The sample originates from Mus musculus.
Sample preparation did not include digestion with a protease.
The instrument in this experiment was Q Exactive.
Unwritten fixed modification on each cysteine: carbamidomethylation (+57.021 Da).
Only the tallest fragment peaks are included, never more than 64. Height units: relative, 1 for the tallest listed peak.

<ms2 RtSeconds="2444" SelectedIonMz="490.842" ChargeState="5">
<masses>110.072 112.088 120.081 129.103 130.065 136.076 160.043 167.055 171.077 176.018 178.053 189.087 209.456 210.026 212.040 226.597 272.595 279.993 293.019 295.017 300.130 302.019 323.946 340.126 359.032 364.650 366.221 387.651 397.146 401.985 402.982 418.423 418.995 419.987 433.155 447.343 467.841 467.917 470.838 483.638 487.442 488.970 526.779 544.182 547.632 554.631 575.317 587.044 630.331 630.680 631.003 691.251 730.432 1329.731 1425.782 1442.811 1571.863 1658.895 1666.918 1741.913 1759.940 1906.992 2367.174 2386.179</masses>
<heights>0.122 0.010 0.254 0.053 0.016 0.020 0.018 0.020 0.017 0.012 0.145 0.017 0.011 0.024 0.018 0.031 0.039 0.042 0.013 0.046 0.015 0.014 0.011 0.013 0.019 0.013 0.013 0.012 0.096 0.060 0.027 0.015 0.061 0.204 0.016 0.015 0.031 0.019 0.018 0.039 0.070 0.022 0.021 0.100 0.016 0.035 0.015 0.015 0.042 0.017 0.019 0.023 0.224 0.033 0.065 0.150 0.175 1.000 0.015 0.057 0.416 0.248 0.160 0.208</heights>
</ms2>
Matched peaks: {"y6+": 730.432, "y11+": 1329.731, "y12+ +L": 1442.811, "y13+ +E": 1571.863, "y14+ +S": 1658.895, "y15+ +T": 1759.940, "b3+ +HSD": 340.126, "b4+ +G": 397.146, "b5+ +M[Oxidation]": 544.182, "b5++": 272.595, "b6+ +F": 691.251, "y12-NH3+": 1425.782, "b7-H2O++": 387.651, "precursor-NH3^5": 487.442, "internal TS-H2O": 171.077, "internal TS": 189.087, "Imm-H": 110.072, "Imm-R-NH3": 112.088, "Imm-F": 120.081}
Interpretation: HSDGM[Oxidation]FTSELSRLQDSARLQR
Match probability: 90%
Alternatives: none
PTMs: oxidation on M5
Elemental formula: C100H164N34O36S
Calculated monoisotopic mass: 2449.1768 Da
Matched intensity: 59%
Taxon: Mus musculus
Neutral mass: 2449.174 Da